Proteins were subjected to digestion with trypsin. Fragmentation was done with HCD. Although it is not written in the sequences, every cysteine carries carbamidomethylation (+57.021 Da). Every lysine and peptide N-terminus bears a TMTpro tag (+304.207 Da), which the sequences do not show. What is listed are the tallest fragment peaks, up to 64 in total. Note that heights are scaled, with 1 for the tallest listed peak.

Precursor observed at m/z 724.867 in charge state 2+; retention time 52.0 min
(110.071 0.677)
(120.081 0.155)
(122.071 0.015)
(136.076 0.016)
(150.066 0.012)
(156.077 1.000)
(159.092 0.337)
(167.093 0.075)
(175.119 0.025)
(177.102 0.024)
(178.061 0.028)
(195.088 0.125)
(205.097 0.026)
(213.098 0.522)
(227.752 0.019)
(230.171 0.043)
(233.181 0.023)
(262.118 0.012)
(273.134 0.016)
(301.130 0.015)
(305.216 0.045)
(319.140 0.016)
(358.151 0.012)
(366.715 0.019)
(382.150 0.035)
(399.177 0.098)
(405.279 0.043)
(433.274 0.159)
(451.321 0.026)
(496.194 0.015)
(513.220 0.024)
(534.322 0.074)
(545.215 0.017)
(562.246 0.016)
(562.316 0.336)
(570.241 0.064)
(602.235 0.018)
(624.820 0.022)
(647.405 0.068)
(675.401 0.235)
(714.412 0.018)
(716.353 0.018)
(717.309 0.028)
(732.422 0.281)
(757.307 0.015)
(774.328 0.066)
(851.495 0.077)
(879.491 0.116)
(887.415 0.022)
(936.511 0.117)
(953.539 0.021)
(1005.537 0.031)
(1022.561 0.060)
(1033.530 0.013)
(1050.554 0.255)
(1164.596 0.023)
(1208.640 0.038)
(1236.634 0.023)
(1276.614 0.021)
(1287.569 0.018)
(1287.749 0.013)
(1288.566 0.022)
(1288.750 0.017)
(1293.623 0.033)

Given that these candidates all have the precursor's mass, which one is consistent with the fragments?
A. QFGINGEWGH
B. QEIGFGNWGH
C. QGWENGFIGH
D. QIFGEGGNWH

Choice B, QEIGFGNWGH.

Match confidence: very strong
Ions assigned:
110.07,Imm-H
120.08,Imm-F
156.08,y1
159.09,Imm-W
177.10,int GF-CO
195.09,y2-H2O
205.10,int GF
213.10,y2
262.12,int GFG
273.13,int NW-CO
301.13,int NW
305.22,cleaved tag
319.14,int FGN
358.15,int GNW
399.18,y3
405.28,a1
433.27,b1
496.19,y4-NH3
513.22,y4
534.32,a2
562.32,b2
570.24,y5
647.41,a3
675.40,b3
714.41,b4-H2O
716.35,prec-NH3^2
717.31,y6
732.42,b4
757.31,y7-NH3
774.33,y7
851.50,a5
879.49,b5
887.42,y8
936.51,b6
1022.56,a7
1033.53,b7-NH3
1050.55,b7
1208.64,a8
1236.63,b8